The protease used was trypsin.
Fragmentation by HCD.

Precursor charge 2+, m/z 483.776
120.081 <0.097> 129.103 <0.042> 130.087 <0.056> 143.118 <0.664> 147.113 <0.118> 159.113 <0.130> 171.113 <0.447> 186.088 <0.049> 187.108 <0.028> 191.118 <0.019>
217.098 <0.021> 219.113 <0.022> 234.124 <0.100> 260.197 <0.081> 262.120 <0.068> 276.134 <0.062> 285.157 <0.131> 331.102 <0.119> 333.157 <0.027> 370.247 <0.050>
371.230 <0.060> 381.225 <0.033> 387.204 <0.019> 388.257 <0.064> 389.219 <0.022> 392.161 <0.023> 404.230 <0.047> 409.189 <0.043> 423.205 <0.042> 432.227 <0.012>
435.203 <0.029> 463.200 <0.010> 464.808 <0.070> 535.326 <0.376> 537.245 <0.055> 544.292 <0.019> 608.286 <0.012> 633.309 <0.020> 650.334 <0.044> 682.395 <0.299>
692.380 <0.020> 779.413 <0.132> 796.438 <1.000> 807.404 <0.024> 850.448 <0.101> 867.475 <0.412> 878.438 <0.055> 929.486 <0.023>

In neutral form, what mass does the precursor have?
The neutral mass is 965.537 Da, from (m/z − 1.00728) × 2.

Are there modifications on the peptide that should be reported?
None.

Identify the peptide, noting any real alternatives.
VANFFQIK - confident

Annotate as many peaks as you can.
y6 at 796.438 | a2 at 143.118 | b2 at 171.113 | y7 at 867.475 | y4 at 535.326 | y5 at 682.395 | y6-NH3 at 779.413 | b3 at 285.157 | y1 at 147.113 | y7-NH3 at 850.448 | NF-CO internal at 234.124 | immonium F at 120.081 | y2 at 260.197 | NF internal at 262.120 | y3 at 388.257 | FQ internal at 276.134 | y3-NH3 at 371.230 | y1-NH3 at 130.087 | NFFQ internal at 537.245 | y3-H2O at 370.247 | AN internal at 186.088 | a4 at 404.230 | NFF internal at 409.189 | y1-H2O at 129.103 | FFQ internal at 423.205 | ANF internal at 333.157 | FQI internal at 389.219 | b4 at 432.227

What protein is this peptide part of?
Regulator of G-protein signaling 9 (RGS9, O75916), residues 629 to 636.

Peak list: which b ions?
b2, b3 and b4.

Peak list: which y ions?
y1, y2, y3, y4, y5, y6 and y7.

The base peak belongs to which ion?
m/z 796.438 corresponds to y6, i.e. the last 6 residues (NFFQIK), charge 1+.